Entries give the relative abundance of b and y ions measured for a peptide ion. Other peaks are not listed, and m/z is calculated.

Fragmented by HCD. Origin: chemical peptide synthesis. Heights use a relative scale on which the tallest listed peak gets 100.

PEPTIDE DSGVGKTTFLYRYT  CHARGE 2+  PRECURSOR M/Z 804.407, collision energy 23
260.088(12) b3
359.156(16) b4
416.178(6) b5
439.230(13) y3
544.273(10) b6
596.822(7) y9^2
602.293(15) y4
625.332(30) y10^2
645.320(12) b7
663.346(32) b12^2
674.867(8) y11^2
703.377(25) y12^2
715.377(14) y5
744.878(39) b13^2
746.368(6) b8
746.893(100) y13^2
862.446(14) y6
893.436(7) b9
963.493(21) y7
1006.520(7) b10
1064.541(41) y8
1169.584(4) b11
1192.636(7) y9
1249.658(25) y10

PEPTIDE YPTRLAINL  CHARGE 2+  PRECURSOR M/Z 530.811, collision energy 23
132.102(16) y1
246.145(59) y2
261.123(10) b2
351.700(4) b6^2
359.229(11) y3
408.242(10) b7^2
430.266(2) y4
449.279(48) y8^2
465.264(66) b8^2
518.272(4) b4
543.350(2) y5
631.356(7) b5
699.451(2) y6
702.393(31) b6
800.499(26) y7
815.477(100) b7
897.552(25) y8
929.520(29) b8

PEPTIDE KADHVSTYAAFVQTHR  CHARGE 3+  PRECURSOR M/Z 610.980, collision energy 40
175.119(100) y1
200.139(4) b2
207.116(10) y3^2
276.150(6) b5^2
312.178(21) y2
315.166(6) b3
319.666(5) b6^2
320.680(5) y5^2
370.190(5) b7^2
394.214(4) y6^2
413.226(42) y3
451.722(7) b8^2
452.225(37) b4
487.241(9) b9^2
541.284(68) y4
551.294(19) b5
638.326(8) b6
640.353(59) y5
739.373(20) b7
787.421(47) y6
858.458(38) y7
902.437(9) b8
929.495(19) y8
973.474(9) b9
1044.511(14) b10
1092.558(5) y9

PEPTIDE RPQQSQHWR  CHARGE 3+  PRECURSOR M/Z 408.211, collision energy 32
175.119(42) y1
191.614(11) b3^2
249.632(40) y3^2
254.161(93) b2
361.198(99) y2
382.220(63) b3
498.257(100) y3
510.278(30) b4
597.310(30) b5
626.316(20) y4
713.348(38) y5
725.369(30) b6
841.406(11) y6

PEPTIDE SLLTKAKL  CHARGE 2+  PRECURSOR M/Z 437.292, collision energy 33
132.102(11) y1
201.123(78) b2
260.197(31) y2
280.692(4) y5^2
314.207(6) b3
331.234(31) y3
337.234(25) y6^2
393.776(8) y7^2
459.329(30) y4
560.377(87) y5
614.387(6) b6
673.461(100) y6
786.545(2) y7

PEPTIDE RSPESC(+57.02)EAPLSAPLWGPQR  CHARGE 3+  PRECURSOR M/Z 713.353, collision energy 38
175.119(22) y1
235.622(2) b4^2
244.140(4) b2
400.230(10) y3
423.674(5) b7^2
427.238(2) y7^2
457.252(31) y4
459.193(6) b8^2
470.236(15) b4
507.719(4) b9^2
557.268(12) b5
643.331(40) y5
717.298(13) b6
756.415(14) y6
791.396(7) y14^2
846.341(60) b7
853.468(100) y7
899.433(1) y16^2
917.378(77) b8
924.505(16) y8
1011.537(35) y9
1124.621(8) y10
1127.515(1) b10
1214.547(2) b11
1221.674(21) y11
1285.584(5) b12